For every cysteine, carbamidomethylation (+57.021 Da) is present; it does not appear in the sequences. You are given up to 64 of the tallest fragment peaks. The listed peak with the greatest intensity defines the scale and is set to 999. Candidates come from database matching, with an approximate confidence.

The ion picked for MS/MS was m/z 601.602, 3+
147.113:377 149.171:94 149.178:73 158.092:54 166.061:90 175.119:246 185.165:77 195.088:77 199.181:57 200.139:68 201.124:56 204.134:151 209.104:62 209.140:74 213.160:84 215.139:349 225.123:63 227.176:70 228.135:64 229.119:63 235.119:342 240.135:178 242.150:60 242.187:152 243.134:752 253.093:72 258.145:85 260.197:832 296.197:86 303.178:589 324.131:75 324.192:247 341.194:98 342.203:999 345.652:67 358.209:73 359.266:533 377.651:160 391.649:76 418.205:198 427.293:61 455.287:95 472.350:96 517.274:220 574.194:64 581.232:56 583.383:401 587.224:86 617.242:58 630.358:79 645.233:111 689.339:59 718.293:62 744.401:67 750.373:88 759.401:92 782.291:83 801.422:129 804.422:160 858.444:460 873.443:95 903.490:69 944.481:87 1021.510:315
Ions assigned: 175.12 [y1] | 303.18 [y3] | 418.21 [y4] | 517.27 [y5] | 630.36 [y6] | 744.40 [y7] | 801.42 [y8] | 858.44 [y9] | 1021.51 [y10] | 574.19 [b5] | 645.23 [b6] | 782.29 [b7] | 391.65 [b7++] | 587.22 [b11++] | 158.09 [y1-NH3] | 581.23 [b6-CH4SO] | 718.29 [b7-CH4SO] | 324.13 [int HDA]
Suggested sequence: M[Oxidation]SSHDAHYGGNLVDGAR [99%]
Chemical formula: C73H111N25O27S; Calculated monoisotopic mass: 1801.7802 Da; Intensity explained: 27%; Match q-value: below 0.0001; Source protein: 3-aminobutyryl-CoA ammonia lyase (kal, Q8RHX1); Species: Fusobacterium nucleatum; Precursor neutral mass: 1801.784 Da

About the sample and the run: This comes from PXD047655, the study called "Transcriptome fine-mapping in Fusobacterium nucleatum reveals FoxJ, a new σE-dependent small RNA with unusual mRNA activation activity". Source species: Fusobacterium nucleatum subsp. nucleatum ATCC 23726. Conditions of this sample: strain: ATCC 23726; material: cells; genome: NZ_CP028109.1. Protease: trypsin. Tandem mass spectra were obtained on Orbitrap Fusion by means of HCD fragmentation.